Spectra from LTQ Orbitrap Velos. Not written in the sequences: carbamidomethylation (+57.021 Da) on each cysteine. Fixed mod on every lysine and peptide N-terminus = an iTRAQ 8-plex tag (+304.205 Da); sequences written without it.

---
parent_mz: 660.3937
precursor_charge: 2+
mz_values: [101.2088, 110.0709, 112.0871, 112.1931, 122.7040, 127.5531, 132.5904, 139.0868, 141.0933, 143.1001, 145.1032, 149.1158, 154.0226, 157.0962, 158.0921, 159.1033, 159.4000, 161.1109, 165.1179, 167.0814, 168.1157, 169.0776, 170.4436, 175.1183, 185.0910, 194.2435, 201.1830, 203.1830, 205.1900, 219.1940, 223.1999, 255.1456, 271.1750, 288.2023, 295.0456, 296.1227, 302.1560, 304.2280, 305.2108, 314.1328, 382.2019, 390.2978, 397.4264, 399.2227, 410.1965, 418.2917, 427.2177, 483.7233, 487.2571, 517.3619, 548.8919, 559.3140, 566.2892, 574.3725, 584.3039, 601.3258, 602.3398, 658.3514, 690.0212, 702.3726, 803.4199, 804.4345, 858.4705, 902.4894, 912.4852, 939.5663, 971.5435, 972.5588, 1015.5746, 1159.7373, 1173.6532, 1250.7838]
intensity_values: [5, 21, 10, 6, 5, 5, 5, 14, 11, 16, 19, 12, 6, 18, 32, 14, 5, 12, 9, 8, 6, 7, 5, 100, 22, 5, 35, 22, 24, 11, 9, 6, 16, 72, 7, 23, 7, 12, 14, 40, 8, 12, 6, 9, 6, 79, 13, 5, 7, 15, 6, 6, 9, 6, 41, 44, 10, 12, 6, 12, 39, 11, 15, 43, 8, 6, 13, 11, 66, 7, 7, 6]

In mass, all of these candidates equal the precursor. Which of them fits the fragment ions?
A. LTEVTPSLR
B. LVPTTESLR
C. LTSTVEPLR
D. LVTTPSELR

Answer: D
Ion matches (b and y): 4 for A, 6 for B, 4 for C and 8 for D.

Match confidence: high, 99%
Peak assignments:
- 175.1183: y1
- 288.2023: y2
- 601.3258: y5
- 702.3726: y6
- 803.4199: y7
- 902.4894: y8
- 418.2917: b1
- 517.3619: b2
- 158.0921: y1-NH3
- 271.1750: y2-NH3
- 584.3039: y5-NH3
- 390.2978: a1
- 157.0962: int. PS-CO
- 167.0814: int. PS-H2O
- 185.0910: int. PS
- 296.1227: int. PSE-H2O
- 314.1328: int. PSE
- 399.2227: int. VTTP
- 427.2177: int. PSEL
- 112.0871: immonium R-NH3
- 305.2108: tag ion
- 804.4345: y7 13C